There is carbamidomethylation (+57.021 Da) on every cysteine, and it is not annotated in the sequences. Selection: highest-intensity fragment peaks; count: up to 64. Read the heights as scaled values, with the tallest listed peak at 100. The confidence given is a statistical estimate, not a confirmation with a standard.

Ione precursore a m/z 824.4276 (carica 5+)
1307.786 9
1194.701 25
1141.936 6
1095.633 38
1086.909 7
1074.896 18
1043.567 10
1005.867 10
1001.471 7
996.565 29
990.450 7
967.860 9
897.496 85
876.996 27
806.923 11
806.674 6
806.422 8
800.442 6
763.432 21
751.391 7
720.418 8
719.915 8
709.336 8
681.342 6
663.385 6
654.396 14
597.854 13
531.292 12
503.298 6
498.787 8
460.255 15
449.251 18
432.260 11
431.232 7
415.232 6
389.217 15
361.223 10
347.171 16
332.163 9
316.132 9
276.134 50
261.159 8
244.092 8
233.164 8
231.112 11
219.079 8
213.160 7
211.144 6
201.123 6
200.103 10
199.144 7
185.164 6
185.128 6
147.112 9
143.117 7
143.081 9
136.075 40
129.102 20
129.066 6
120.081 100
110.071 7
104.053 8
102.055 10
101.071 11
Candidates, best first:
- GAFLAASDQELDCDVLRLEYVGGISMLVVVPHKLSGMK (prob. 90%)
Modifications: only the fixed ones; Molecular formula: C182H297N47O55S3; Monoisotopic mass: 4117.1050 Da; Order not shown by the fragments: G1-A2, S7-E10, D12-V21, G22-I24, K33-M37
Labelled peaks: 120.08 -> imm. F, 897.50 -> y8, 276.13 -> b3, 136.08 -> imm. Y, 1095.63 -> y10, 996.57 -> y9, 877.00 -> y17++, 1194.70 -> y11, 763.43 -> y14++, 129.10 -> y1-H2O, 449.25 -> y8++, 460.26 -> b5, 389.22 -> b4, 654.40 -> y12++, 597.85 -> y11++, 531.29 -> b6, 101.07 -> a2, 432.26 -> a5, 102.06 -> imm. E, 1043.57 -> y28+++, 361.22 -> a4, 1005.87 -> y27+++, 1307.79 -> y12, 143.08 -> internal-AA, 147.11 -> y1, 332.16 -> internal-ISM, 720.42 -> y13++ iso1, 219.08 -> internal-SM, 261.16 -> internal-FL, 233.16 -> internal-FL-CO, 104.05 -> imm. M, 719.92 -> y13++, 498.79 -> y9++, 244.09 -> internal-DQ, 110.07 -> imm. H, 213.16 -> internal-VL, 431.23 -> internal-SMLV, 199.14 -> internal-VV, 990.45 -> b10, 663.39 -> y6, 129.07 -> b2, 800.44 -> y7, 185.16 -> internal-VL-CO, 201.12 -> internal-IS, 503.30 -> a6, 185.13 -> internal-LA

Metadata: Digestion: trypsin. Instrument of acquisition: Q Exactive HF-X.